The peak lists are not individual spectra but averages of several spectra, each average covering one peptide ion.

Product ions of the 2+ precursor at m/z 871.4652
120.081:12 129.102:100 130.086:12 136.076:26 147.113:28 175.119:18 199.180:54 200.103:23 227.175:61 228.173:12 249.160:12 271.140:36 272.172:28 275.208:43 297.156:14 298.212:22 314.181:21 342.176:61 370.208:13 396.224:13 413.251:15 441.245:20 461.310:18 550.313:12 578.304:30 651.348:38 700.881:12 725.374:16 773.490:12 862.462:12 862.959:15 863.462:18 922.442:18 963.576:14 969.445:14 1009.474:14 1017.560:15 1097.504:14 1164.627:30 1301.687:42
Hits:
#1 AGAAAVHFEDQLASVKK | 99%
PTMs: none; Theoretical neutral mass: 1740.9159 Da; Share of listed intensity explained: 69%; From protein: Isocitrate lyase (aceA, P0A9G6); Stretches of unproven order: A1-A3, E9-D10, L12-A13, S14-V15
Matched peaks:
120.081 12 imm(F)
129.102 100 y1-H2O
130.086 12 y1-NH3
136.076 26 ?
147.113 28 y1
175.119 18 ?
199.180 54 ?
200.103 23 b3
227.175 61 ?
228.173 12 int(VK)
249.160 12 ?
271.140 36 b4
272.172 28 ?
275.208 43 y2
297.156 14 ?
298.212 22 ?
314.181 21 a5
342.176 61 b5
370.208 13 ?
396.224 13 ?
413.251 15 a6
441.245 20 b6
461.310 18 y4
550.313 12 a7
578.304 30 b7
651.348 38 y11 2+
700.881 12 y12 2+
725.374 16 b8
773.490 12 y7
862.462 12 parent-H2O 2+
862.959 15 parent-NH3 2+
863.462 18 parent-NH3 2+ M+1
922.442 18 ?
963.576 14 ?
969.445 14 b10
1009.474 14 ?
1017.560 15 y9
1097.504 14 b11
1164.627 30 y10
1301.687 42 y11

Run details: The sample material stems from Escherichia coli. Fragmentation: HCD.